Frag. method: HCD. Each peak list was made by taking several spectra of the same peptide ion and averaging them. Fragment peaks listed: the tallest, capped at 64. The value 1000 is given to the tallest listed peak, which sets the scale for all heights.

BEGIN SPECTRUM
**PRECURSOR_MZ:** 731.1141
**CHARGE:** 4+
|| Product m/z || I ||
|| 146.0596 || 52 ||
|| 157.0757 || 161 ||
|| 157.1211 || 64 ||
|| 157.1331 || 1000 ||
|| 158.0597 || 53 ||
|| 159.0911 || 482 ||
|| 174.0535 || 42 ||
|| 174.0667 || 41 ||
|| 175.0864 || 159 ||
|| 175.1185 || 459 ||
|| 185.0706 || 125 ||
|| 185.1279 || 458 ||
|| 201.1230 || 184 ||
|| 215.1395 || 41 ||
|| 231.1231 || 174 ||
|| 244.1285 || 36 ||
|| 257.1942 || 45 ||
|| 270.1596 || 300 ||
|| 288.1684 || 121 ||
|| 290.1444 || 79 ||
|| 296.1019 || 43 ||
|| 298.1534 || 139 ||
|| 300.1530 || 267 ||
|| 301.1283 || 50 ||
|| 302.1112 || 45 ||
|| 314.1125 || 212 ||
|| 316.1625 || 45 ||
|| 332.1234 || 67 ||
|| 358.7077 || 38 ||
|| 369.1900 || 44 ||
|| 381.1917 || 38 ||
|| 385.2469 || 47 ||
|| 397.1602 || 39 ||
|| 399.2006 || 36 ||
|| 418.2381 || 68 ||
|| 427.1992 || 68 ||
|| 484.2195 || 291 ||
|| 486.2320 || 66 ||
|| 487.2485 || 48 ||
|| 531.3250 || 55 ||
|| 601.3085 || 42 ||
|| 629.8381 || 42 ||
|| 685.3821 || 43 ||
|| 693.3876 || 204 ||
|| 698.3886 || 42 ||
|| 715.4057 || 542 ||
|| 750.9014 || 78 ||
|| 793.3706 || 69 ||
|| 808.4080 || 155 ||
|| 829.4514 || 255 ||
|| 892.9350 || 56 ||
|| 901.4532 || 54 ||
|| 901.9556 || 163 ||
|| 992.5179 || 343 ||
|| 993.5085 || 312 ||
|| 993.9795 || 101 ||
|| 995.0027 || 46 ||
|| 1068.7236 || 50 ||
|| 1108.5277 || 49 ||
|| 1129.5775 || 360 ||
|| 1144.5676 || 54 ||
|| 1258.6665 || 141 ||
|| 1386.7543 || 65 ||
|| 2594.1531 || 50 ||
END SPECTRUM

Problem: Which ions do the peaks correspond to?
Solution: 157.1331 = a2, 159.0911 = imm(W), 175.1185 = y1, 185.1279 = b2, 201.1230 = int SL, 244.1285 = int DK, 257.1942 = int KK, 290.1444 = y2, 300.1530 = int LAD, 301.1283 = int HY, 302.1112 = int WD, 418.2381 = y3, 486.2320 = int WLAD, 487.2485 = int DDKK, 531.3250 = y4, 601.3085 = y14+++, 693.3876 = y11++, 698.3886 = y6-NH3, 715.4057 = y6, 750.9014 = y12++, 808.4080 = y13++, 829.4514 = y7, 892.9350 = y14-NH3++, 901.4532 = y14++, 992.5179 = y8, 993.5085 = y8 M+1, 1108.5277 = y17++, 1129.5775 = y9

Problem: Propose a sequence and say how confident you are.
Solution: ALEWLADIWWDDKKHYNPSLKDR and a sodium ion in place of a proton (+21.982 Da), position not fixed by the fragments
Certainty: confident, 99%